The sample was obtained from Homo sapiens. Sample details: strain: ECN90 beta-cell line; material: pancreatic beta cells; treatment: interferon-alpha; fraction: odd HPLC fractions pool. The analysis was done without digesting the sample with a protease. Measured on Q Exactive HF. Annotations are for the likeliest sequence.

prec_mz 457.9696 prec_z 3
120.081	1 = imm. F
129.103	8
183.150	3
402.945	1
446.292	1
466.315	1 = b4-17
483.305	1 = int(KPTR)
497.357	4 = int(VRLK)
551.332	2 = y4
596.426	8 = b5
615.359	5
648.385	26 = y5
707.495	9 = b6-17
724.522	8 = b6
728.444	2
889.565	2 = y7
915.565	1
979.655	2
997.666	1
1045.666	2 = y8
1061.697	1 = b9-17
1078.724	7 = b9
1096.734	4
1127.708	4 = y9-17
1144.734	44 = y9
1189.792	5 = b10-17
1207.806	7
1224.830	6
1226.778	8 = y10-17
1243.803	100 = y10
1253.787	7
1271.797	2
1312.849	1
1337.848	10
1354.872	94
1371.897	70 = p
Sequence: KVVRLKPTRKF (0.99)
Elemental formula: C64H114N20O13
Bond coverage: 8 of 10
Stretches of unproven order: T8-R9, K10-F11